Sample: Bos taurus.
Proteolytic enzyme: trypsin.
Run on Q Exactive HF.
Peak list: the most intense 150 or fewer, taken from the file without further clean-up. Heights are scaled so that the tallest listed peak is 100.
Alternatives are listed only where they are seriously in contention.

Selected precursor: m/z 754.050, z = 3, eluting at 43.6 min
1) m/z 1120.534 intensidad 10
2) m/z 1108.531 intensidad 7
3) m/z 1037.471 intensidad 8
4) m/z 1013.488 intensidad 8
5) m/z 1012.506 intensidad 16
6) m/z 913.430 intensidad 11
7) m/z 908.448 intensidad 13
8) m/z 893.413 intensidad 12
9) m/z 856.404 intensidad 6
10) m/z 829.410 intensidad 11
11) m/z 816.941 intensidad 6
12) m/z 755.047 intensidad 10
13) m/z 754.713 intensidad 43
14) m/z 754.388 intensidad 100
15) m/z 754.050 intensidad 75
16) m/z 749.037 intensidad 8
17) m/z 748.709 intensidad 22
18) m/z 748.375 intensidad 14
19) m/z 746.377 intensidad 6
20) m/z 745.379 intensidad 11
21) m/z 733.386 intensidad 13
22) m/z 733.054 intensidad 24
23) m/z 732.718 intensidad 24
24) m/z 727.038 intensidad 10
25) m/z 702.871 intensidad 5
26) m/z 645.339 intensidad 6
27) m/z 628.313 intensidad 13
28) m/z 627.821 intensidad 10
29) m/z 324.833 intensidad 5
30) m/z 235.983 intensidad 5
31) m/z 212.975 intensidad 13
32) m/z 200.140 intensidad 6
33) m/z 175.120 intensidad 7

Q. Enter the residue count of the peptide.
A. It has 19 residues.

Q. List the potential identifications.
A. NLRDEVEGVKNIM(ox)TQNVER (almost certain)

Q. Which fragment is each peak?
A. y1 = 175.120, a2 = 200.140, b11^2 = 627.821, b5 = 628.313, y5 = 645.339, y12^2 = 702.871, parent-64^3 = 732.718, parent-64^3 13C = 733.054, parent-64^3 13C2 = 733.386, parent-17^3 = 748.375, parent-17^3 13C = 748.709, parent-17^3 13C2 = 749.037, parent^3 = 754.050, parent^3 13C = 754.388, y7-64 = 829.410, b7 = 856.404, y7 = 893.413, b8 = 913.430, b9 = 1012.506, y9 = 1120.534

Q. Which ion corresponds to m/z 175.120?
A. The signal at m/z 175.120 is annotated y1: the last residue (R), charge 1+.